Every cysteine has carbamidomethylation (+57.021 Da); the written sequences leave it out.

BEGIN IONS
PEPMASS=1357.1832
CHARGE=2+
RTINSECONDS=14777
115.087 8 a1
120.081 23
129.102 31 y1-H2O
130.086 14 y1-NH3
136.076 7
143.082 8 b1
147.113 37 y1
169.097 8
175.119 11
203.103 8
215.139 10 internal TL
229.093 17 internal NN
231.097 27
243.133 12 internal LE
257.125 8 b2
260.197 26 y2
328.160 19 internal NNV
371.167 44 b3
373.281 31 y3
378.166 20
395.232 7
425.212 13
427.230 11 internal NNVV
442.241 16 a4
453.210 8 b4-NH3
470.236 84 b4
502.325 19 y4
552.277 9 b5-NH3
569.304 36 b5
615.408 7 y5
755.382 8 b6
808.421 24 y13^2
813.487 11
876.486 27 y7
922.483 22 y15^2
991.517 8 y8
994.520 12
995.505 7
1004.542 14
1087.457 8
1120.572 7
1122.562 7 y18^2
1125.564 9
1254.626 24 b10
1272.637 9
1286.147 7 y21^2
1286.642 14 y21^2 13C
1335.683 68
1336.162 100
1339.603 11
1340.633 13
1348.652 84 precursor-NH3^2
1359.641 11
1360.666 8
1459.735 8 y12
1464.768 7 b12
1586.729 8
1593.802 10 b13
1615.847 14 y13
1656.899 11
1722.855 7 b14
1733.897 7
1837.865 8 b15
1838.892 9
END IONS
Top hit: [+43.0058]-VNNVVWDLDRPLEEDCTLELLK (0.99)
PTMs: carbamylation on the N-terminus; Molecular formula: C118H189N31O40S; Calculated mass: 2712.3429 Da; Mass error: +3.3 ppm; Cleavages seen: 18 of 21; Protein's organism: Homo sapiens; Precursor neutral mass: 2712.352 Da; Order taken from the database: L8-D9, P11-L12, C16-T17

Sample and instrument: Derived from Homo sapiens. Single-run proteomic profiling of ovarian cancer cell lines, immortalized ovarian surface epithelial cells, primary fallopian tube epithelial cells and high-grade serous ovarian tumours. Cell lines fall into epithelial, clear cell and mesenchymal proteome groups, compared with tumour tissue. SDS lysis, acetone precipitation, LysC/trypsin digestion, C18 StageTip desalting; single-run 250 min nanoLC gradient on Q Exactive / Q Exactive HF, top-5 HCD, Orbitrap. Enzyme: trypsin. Fragmentation used: HCD.